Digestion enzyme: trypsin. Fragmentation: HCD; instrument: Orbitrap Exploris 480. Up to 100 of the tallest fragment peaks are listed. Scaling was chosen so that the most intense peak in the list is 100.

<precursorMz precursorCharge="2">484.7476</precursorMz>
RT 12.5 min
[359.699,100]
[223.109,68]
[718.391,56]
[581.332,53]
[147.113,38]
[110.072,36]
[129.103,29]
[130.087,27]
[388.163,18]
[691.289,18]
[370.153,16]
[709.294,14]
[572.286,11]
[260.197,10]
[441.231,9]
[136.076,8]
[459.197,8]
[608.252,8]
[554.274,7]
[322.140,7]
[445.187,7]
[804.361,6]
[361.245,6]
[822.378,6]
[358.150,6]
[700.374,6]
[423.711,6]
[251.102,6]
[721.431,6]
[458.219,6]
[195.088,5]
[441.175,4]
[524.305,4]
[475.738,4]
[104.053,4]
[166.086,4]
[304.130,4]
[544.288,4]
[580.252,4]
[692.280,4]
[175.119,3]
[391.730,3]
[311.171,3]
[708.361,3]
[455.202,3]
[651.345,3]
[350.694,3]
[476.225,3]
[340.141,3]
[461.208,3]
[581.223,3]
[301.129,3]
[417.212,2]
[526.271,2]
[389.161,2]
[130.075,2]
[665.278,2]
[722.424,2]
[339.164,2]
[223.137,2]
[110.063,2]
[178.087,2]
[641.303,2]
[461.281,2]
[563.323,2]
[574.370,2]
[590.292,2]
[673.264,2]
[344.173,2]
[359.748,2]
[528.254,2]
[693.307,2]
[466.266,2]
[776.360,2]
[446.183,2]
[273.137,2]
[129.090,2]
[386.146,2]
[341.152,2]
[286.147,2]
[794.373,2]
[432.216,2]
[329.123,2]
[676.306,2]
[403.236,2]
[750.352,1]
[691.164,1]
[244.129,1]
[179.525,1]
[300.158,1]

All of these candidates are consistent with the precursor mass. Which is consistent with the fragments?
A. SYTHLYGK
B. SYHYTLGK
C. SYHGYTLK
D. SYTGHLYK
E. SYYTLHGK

C

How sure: 0.99
Identified fragments: imm(H) = 110.07 | y1-H2O = 129.10 | y1-NH3 = 130.09 | imm(Y) = 136.08 | y1 = 147.11 | int(HG) = 195.09 | a2 = 223.11 | b2 = 251.10 | y2 = 260.20 | int(YH-CO) = 273.14 | int(YH) = 301.13 | int(GYT-H2O) = 304.13 | int(GYT) = 322.14 | y6-H2O^2 = 350.69 | int(YHG) = 358.15 | y6^2 = 359.70 | y3 = 361.25 | b3-H2O = 370.15 | b3 = 388.16 | y7^2 = 441.23 | b4 = 445.19 | int(HGYT) = 459.20 | precursor-H2O^2 = 475.74 | y4 = 524.31 | y5-H2O = 563.32 | a5 = 580.25 | y5 = 581.33 | b5 = 608.25 | b6-H2O = 691.29 | y6-H2O = 700.37 | b6 = 709.29 | y6 = 718.39 | b7-H2O = 804.36 | b7 = 822.38